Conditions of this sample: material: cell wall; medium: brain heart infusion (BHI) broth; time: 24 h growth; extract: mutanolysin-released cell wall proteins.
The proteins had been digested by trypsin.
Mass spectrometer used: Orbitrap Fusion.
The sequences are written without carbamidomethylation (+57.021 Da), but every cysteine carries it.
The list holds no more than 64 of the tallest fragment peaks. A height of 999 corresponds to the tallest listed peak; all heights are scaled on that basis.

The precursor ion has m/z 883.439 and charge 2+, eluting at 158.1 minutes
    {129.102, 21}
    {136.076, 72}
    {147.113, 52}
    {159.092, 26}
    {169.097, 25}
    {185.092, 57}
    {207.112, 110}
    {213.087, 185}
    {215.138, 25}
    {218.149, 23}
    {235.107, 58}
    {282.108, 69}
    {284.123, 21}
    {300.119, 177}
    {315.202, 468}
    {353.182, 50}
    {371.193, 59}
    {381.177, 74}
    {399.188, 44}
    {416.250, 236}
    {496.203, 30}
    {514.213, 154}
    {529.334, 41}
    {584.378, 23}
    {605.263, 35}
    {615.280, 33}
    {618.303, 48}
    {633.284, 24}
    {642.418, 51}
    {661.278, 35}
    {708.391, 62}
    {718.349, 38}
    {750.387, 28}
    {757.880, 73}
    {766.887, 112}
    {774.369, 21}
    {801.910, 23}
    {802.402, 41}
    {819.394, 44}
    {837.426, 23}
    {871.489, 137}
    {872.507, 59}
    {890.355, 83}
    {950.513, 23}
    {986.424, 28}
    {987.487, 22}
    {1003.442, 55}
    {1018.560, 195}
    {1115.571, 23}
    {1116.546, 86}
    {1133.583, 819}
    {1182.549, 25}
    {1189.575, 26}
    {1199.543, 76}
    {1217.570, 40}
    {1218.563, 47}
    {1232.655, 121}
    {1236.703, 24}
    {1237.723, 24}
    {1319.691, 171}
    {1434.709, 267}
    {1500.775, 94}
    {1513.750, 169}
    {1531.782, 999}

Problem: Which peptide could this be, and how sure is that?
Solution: YAPDSVDFNDLLTPAK
Probability correct: 99%

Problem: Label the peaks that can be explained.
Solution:
147.11,y1
218.15,y2
315.20,y3
416.25,y4
529.33,y5
642.42,y6
871.49,y8
1018.56,y9
1133.58,y10
1232.66,y11
1319.69,y12
1434.71,y13
801.91,y15(2+)
235.11,b2
633.28,b6
129.10,y1-H2O
1115.57,y10-H2O
1116.55,y10-NH3
1513.75,y14-H2O
757.88,y14-NH3(2+)
615.28,b6-H2O
207.11,a2
169.10,int. AP
185.09,int. PD-CO
213.09,int. PD
215.14,int. LT
282.11,int. PDS-H2O
284.12,int. APD
300.12,int. PDS
399.19,int. PDSV
514.21,int. PDSVD
661.28,int. PDSVDF
136.08,Imm-Y

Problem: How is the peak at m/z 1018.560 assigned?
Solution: That's y9 at m/z 1018.560, in other words the last 9 residues (FNDLLTPAK), charge 1+.